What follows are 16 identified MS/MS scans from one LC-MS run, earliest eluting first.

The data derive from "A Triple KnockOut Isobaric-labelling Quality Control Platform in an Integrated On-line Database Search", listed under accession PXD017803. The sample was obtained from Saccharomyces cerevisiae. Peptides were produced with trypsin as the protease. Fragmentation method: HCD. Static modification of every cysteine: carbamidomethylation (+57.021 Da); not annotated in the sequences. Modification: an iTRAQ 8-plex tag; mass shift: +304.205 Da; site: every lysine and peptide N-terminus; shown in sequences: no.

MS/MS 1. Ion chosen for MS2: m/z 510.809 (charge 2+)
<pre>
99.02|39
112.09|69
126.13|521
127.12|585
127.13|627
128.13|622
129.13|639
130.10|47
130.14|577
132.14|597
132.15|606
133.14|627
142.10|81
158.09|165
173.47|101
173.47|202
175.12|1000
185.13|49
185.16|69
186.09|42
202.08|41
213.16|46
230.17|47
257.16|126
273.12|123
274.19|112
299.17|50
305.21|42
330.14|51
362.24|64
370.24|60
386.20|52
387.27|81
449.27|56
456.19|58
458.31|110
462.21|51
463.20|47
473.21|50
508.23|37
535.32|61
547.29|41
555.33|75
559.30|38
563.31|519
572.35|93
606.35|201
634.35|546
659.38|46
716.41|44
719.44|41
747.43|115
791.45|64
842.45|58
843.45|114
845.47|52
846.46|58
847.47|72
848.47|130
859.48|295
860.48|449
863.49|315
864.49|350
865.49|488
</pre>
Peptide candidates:
#1 GSNALVR: 99%
Marked peaks: 175.12: y1, 634.35: b4, 563.31: b3, 606.35: a4, 158.09: y1-NH3, 257.16: y2-NH3, 273.12: internal SNA, 747.43: b5, 274.19: y2, 458.31: y4, 572.35: y5, 387.27: y3, 555.33: y5-NH3, 112.09: immonium R-NH3, 362.24: b1, 535.32: a3, 370.24: y3-NH3, 449.27: b2, 386.20: internal SNAL, 299.17: internal NAL, 659.38: y6, 305.21: cleaved tag, 719.44: a5

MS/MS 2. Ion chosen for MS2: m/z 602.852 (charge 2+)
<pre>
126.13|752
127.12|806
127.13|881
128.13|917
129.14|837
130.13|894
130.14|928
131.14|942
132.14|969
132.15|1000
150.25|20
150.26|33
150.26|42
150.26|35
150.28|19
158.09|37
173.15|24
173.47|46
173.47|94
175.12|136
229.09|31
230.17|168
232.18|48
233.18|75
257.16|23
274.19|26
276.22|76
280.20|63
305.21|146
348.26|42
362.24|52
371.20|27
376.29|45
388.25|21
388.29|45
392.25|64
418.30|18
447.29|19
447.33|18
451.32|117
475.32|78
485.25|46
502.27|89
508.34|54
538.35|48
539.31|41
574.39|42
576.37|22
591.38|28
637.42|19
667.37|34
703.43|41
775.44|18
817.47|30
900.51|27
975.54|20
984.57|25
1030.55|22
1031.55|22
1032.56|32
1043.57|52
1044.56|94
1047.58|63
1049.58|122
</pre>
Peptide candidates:
#1 GLVENNVR: 90%
Marked peaks: 305.21: cleaved tag, 175.12: y1, 502.27: y4, 475.32: b2, 362.24: b1, 485.25: y4-NH3, 574.39: b3, 703.43: b4, 158.09: y1-NH3, 817.47: b5, 371.20: y3-NH3, 274.19: y2, 257.16: y2-NH3, 447.33: a2

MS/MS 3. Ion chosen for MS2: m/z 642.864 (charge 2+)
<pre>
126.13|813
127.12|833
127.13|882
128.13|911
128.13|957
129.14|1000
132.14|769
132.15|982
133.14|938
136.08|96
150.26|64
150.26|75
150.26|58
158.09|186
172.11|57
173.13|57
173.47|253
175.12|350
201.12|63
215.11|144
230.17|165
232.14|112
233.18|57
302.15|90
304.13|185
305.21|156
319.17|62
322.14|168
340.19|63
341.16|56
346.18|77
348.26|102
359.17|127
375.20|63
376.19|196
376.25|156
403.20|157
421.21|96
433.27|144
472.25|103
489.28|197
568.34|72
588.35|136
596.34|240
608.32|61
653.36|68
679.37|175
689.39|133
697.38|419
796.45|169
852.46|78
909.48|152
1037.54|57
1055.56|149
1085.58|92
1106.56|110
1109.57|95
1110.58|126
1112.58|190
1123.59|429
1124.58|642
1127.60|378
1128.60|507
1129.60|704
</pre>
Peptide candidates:
#1 AGYTVIGSGR: 99%
Marked peaks: 697.38: b4, 175.12: y1, 596.34: b3, 489.28: y5, 376.19: y4, 158.09: y1-NH3, 304.13: internal GYT-H2O, 679.37: b4-H2O, 796.45: b5, 322.14: internal GYT, 305.21: cleaved tag, 376.25: b1, 909.48: y9, 433.27: b2, 215.11: y2-NH3, 588.35: y6, 689.39: y7, 359.17: y4-NH3, 232.14: y2, 472.25: y5-NH3, 348.26: a1, 136.08: immonium Y, 421.21: internal GYTV, 302.15: y3-NH3, 852.46: y8, 568.34: a3, 319.17: y3

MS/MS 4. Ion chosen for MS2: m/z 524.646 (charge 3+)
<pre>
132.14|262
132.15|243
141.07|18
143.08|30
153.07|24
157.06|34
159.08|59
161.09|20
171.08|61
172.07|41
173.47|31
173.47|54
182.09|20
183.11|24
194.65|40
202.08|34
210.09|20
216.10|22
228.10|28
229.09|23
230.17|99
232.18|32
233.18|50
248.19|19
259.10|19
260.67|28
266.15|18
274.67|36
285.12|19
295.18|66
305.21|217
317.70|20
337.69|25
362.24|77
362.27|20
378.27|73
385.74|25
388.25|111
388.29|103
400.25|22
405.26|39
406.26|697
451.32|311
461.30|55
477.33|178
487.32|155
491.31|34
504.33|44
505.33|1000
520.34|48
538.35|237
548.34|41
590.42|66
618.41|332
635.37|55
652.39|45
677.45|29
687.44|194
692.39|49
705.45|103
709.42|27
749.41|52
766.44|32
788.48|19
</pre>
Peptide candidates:
#1 TVLSTGGNSK: 99%
Marked peaks: 505.33: b2, 406.26: b1, 618.41: b3, 451.32: y1, 538.35: y2, 305.21: cleaved tag, 687.44: b4-H2O, 477.33: a2, 487.32: b2-H2O, 705.45: b4, 378.27: a1, 590.42: a3, 159.08: internal TG, 635.37: y3-NH3, 749.41: y5-NH3, 692.39: y4-NH3, 520.34: y2-H2O, 652.39: y3, 172.07: internal GN, 202.08: internal NS, 766.44: y5, 677.45: a4, 260.67: y2-H2O^2, 709.42: y4, 229.09: internal GGN, 216.10: internal TGG, 317.70: y3-H2O^2, 788.48: b5-H2O, 259.10: internal GNS, 141.07: internal TG-H2O

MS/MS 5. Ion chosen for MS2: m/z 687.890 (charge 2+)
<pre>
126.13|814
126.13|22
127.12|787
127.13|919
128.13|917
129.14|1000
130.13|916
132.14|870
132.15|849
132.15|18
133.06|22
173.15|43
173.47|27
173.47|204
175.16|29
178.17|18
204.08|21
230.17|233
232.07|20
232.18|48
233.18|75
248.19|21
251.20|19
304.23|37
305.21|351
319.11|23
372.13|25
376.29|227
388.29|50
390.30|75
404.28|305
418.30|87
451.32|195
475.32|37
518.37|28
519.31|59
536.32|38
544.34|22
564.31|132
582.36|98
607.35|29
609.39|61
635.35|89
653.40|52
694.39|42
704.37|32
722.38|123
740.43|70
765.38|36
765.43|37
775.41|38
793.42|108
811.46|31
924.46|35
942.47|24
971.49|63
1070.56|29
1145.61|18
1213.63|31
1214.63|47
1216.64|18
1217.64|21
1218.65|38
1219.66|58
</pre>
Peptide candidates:
#1 VCASAMK: 99%
Marked peaks: 305.21: cleaved tag, 404.28: b1, 376.29: a1, 451.32: y1, 564.31: b2, 722.38: b4, 793.42: b5, 582.36: y2, 635.35: b3, 740.43: y4, 971.49: y6, 653.40: y3, 694.39: a4, 775.41: b5-H2O, 536.32: a2, 765.43: a5, 924.46: b6, 704.37: b4-H2O, 811.46: y5, 607.35: a3

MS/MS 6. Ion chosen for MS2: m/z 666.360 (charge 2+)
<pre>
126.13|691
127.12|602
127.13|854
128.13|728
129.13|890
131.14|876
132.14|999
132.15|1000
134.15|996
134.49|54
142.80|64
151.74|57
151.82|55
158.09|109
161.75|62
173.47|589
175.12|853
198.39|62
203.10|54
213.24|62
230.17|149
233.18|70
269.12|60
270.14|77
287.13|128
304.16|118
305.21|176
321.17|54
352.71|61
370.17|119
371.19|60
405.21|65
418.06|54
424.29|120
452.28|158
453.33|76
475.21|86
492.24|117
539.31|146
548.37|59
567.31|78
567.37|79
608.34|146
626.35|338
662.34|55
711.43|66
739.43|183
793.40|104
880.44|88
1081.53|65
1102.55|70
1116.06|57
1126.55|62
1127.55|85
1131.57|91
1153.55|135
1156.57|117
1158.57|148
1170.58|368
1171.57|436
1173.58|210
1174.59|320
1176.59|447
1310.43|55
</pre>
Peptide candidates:
#1 FSSLTSTER: 99%
Marked peaks: 175.12: y1, 626.35: b3, 739.43: b4, 305.21: cleaved tag, 452.28: b1, 539.31: b2, 608.34: b3-H2O, 287.13: y2-NH3, 424.29: a1, 304.16: y2, 492.24: y4, 158.09: y1-NH3, 793.40: y7, 880.44: y8, 475.21: y4-NH3, 711.43: a4, 405.21: y3

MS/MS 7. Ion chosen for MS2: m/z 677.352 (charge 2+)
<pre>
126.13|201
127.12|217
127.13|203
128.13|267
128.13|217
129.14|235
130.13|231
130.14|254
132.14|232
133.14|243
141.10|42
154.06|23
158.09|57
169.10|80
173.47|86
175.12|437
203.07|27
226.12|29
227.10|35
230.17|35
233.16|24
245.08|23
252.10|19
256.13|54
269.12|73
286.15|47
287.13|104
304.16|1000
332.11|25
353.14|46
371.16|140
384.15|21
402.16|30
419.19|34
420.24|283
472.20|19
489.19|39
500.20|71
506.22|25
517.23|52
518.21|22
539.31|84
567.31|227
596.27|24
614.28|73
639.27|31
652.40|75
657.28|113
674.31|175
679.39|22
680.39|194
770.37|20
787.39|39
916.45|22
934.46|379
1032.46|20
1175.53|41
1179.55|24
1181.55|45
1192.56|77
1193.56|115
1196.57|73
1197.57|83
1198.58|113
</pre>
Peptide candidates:
#1 DFLPASDER: 99%
Marked peaks: 304.16: y2, 175.12: y1, 934.46: y8, 420.24: b1, 567.31: b2, 680.39: b3, 674.31: y6, 371.16: internal PASD, 657.28: y6-NH3, 287.13: y2-NH3, 539.31: a2, 169.10: internal PA, 652.40: a3, 500.20: internal PASDE, 158.09: y1-NH3, 256.13: internal PAS, 286.15: y2-H2O, 141.10: internal PA-CO, 489.19: y4-NH3, 787.39: y7, 419.19: y3, 402.16: y3-NH3, 203.07: internal SD, 506.22: y4, 332.11: internal SDE, 245.08: internal DE, 916.45: y8-H2O, 770.37: y7-NH3

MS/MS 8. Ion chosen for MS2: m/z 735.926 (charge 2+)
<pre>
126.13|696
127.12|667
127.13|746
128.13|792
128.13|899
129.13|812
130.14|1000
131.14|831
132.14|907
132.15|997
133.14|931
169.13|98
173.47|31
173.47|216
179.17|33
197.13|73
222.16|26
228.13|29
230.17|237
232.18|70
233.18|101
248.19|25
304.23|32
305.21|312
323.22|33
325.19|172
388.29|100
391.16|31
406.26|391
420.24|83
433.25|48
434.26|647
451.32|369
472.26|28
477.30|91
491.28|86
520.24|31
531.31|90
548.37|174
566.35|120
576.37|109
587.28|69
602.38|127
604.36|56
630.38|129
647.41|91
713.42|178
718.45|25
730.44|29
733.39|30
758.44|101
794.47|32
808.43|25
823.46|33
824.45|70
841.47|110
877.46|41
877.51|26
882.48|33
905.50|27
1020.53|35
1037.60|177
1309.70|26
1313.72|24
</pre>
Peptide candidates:
#1 EPVQFDK: 99%
Marked peaks: 434.26: b1, 406.26: a1, 451.32: y1, 305.21: cleaved tag, 713.42: y3, 1037.60: y6, 630.38: b3, 602.38: a3, 566.35: y2, 841.47: y4, 758.44: b4, 531.31: b2, 824.45: y4-NH3, 1020.53: b6, 823.46: y4-H2O, 730.44: a4, 905.50: b5, 877.51: a5

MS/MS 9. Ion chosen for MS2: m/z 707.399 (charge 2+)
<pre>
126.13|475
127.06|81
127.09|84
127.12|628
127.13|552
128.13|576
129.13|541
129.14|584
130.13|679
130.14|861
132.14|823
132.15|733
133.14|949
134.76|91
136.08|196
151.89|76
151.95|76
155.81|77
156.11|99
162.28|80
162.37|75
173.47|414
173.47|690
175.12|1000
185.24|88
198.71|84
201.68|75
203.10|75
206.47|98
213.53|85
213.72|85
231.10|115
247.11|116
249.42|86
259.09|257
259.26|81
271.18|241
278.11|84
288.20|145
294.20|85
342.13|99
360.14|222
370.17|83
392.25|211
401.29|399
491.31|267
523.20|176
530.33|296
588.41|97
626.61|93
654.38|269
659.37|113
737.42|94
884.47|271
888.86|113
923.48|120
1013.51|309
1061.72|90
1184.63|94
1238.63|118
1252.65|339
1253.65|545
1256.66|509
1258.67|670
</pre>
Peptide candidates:
#1 SVYTEEIIR: 99%
Marked peaks: 175.12: y1, 401.29: y3, 1013.51: b6, 530.33: y4, 884.47: b5, 654.38: b3, 491.31: b2, 271.18: y2-NH3, 360.14: internal TEE, 392.25: b1, 136.08: immonium Y, 523.20: internal YTEE, 288.20: y2, 923.48: y7, 659.37: y5, 342.13: internal TEE-H2O, 737.42: b4-H2O

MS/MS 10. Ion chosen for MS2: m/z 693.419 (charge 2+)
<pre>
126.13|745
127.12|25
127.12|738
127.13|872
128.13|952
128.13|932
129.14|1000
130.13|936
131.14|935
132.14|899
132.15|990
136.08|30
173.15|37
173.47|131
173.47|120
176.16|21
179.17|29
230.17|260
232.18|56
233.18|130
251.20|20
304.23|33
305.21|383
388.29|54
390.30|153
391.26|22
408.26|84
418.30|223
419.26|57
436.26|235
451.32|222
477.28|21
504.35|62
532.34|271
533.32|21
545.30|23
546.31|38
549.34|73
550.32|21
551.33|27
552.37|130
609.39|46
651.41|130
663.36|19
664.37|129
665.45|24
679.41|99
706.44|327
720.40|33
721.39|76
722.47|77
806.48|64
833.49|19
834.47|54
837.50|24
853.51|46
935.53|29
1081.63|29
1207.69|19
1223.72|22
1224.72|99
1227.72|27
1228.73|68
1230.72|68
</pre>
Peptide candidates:
#1 MIDGLTK: 90%
Marked peaks: 305.21: cleaved tag, 436.26: b1, 451.32: y1, 552.37: y2, 664.37: b3, 408.26: a1, 722.47: y4, 721.39: b4, 549.34: b2, 806.48: a5, 419.26: y5^2, 834.47: b5, 935.53: b6, 837.50: y5, 665.45: y3

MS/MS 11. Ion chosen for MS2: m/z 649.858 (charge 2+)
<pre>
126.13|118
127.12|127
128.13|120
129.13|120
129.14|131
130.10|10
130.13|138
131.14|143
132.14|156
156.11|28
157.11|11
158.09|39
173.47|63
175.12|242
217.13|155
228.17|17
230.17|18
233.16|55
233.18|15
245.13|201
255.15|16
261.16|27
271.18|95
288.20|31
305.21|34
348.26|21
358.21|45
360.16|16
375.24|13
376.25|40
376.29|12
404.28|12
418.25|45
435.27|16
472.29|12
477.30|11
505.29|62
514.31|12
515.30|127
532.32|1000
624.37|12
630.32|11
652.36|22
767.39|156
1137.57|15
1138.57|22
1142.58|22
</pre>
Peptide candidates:
#1 AEFDPFIR: 99%
Marked peaks: 532.32: y4, 175.12: y1, 245.13: internal PF, 767.39: b4, 217.13: internal PF-CO, 515.30: y4-NH3, 271.18: y2-NH3, 505.29: b2, 233.16: internal FI-CO, 358.21: internal PFI, 418.25: y3-NH3, 376.25: b1, 158.09: y1-NH3, 305.21: cleaved tag, 288.20: y2, 261.16: internal FI, 652.36: b3, 348.26: a1, 360.16: internal FDP, 435.27: y3, 514.31: y4-H2O, 624.37: a3, 630.32: y5-NH3, 477.30: a2, 157.11: y1-H2O

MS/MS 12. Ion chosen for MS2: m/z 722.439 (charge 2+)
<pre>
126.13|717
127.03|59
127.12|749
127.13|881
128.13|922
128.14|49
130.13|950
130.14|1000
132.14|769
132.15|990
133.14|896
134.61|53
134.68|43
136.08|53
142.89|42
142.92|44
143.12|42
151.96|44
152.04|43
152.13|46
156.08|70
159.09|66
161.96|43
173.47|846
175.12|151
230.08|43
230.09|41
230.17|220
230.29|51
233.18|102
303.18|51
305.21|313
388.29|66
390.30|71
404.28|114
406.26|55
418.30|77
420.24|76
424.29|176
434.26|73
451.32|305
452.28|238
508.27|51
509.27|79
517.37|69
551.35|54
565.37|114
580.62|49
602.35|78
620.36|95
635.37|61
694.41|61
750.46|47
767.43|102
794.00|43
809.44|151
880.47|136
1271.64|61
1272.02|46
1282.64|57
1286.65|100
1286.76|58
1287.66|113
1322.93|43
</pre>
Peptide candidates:
#1 FLEDAIK: 90%
Marked peaks: 305.21: cleaved tag, 451.32: y1, 452.28: b1, 424.29: a1, 809.44: b4, 880.47: b5, 565.37: b2, 694.41: b3, 750.46: y4

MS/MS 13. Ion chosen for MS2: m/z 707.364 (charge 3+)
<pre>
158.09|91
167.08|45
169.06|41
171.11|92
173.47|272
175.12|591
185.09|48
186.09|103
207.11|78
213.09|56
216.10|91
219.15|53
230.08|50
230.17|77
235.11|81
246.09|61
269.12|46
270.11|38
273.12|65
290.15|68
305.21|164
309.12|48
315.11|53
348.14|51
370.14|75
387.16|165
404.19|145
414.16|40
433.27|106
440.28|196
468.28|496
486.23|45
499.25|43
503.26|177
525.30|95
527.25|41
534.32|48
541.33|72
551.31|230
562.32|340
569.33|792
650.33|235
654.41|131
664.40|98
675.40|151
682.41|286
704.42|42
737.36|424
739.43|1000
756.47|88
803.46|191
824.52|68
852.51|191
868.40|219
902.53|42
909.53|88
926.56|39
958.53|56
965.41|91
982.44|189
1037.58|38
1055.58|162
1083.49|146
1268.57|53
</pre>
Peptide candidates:
#1 YTIGLGQTNMSFVNDR: 99%
Marked peaks: 739.43: b4, 569.33: b2, 175.12: y1, 468.28: b1, 737.36: y6, 682.41: b3, 650.33: y5, 551.31: b2-H2O, 868.40: y7, 440.28: a1, 852.51: b5, 982.44: y8, 503.26: y4, 387.16: y3-NH3, 305.21: cleaved tag, 1083.49: y9, 404.19: y3, 654.41: a3, 186.09: internal GQ, 664.40: b3-H2O, 171.11: internal IG, 216.10: internal TN, 965.41: y8-NH3, 158.09: y1-NH3, 909.53: b6, 235.11: internal SF, 207.11: internal SF-CO, 541.33: a2, 290.15: y2, 824.52: a5, 273.12: y2-NH3, 246.09: internal NM, 1268.57: y11, 230.08: internal ND, 486.23: y4-NH3
Probably mixed in: QELQVYPSDNLVLAAR (3+, m/z 707.39): 562.32: b2, 675.40: b3, 756.47: y7, 803.46: b4, 902.53: b5, 958.53: y9, 1055.58: y10

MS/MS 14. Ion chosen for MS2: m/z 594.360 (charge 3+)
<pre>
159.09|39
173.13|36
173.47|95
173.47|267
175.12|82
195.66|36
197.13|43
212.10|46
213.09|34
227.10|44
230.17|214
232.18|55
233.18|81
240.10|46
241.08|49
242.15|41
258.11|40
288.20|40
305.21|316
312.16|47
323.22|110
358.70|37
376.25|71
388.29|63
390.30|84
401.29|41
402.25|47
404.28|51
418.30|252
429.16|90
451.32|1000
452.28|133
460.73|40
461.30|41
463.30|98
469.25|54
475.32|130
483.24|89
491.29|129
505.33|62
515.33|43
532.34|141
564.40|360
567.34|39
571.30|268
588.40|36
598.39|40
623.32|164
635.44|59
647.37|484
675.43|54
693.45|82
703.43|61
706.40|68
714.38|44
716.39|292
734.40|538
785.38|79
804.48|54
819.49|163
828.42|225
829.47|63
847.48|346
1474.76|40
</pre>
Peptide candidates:
#1 LNDSLIQELK: 99%
Marked peaks: 451.32: y1, 734.40: b4, 647.37: b3, 564.40: y2, 847.48: b5, 305.21: cleaved tag, 716.39: b4-H2O, 418.30: b1, 819.49: a5, 532.34: b2, 390.30: a1, 693.45: y3, 706.40: a4, 829.47: b5-H2O, 675.43: y3-H2O, 804.48: y4-NH3, 402.25: y4-H2O^2, 240.10: internal QE-H2O, 242.15: internal IQ, 258.11: internal QE

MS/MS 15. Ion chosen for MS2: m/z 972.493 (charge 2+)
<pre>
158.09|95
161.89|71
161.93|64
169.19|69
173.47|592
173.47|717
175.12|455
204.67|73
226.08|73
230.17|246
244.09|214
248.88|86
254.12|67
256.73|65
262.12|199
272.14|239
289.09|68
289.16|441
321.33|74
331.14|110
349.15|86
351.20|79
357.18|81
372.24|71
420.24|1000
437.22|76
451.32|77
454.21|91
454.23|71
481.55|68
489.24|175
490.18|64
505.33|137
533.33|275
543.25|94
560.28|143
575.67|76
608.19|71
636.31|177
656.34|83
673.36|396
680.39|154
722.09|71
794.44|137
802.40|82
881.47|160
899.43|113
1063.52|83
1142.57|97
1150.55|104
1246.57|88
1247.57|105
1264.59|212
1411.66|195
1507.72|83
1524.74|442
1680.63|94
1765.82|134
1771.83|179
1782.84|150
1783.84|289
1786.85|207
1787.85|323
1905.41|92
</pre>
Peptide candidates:
#1 DIFNSFNELAAENR: 99%
Marked peaks: 420.24: b1, 175.12: y1, 1524.74: y13, 289.16: y2, 673.36: y6, 533.33: b2, 272.14: y2-NH3, 244.09: internal NE, 1264.59: y11, 262.12: internal FN, 1411.66: y12, 489.24: y4, 881.47: b5, 680.39: b3, 560.28: y5, 505.33: a2, 794.44: b4, 899.43: y8-NH3, 331.14: internal FNS-H2O, 1247.57: y11-NH3, 1150.55: y10, 1142.57: b7, 158.09: y1-NH3, 543.25: y5-NH3, 1246.57: y11-H2O, 349.15: internal FNS, 1063.52: y9, 656.34: y6-NH3, 1507.72: y13-NH3, 802.40: y7, 357.18: internal NEL, 226.08: internal NE-H2O

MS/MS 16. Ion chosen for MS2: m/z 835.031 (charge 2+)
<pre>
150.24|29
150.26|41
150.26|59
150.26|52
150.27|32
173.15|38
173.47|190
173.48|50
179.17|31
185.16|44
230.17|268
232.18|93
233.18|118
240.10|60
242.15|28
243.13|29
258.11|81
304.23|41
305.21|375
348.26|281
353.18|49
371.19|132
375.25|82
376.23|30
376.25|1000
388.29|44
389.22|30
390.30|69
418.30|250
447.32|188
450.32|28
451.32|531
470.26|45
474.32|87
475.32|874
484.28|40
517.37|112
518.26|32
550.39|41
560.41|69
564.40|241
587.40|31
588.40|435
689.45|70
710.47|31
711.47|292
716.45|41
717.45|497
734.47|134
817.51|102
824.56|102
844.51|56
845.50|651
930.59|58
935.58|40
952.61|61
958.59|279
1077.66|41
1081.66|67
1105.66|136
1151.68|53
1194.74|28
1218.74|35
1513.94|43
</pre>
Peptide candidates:
#1 AVIEQIFLK: 99%
Marked peaks: 376.25: b1, 475.32: b2, 845.50: b5, 451.32: y1, 717.45: b4, 588.40: b3, 305.21: cleaved tag, 711.47: y3, 348.26: a1, 958.59: b6, 564.40: y2, 447.32: a2, 1105.66: b7, 371.19: internal IEQ, 817.51: a5, 824.56: y4, 258.11: internal EQ, 689.45: a4, 560.41: a3, 1081.66: y6, 952.61: y5, 240.10: internal EQ-H2O, 930.59: a6, 353.18: internal IEQ-H2O, 470.26: internal VIEQ, 1077.66: a7, 935.58: y5-NH3, 484.28: internal IEQI, 1218.74: b8, 518.26: internal EQIF, 389.22: internal QIF, 243.13: internal IE, 242.15: internal QI, 1194.74: y7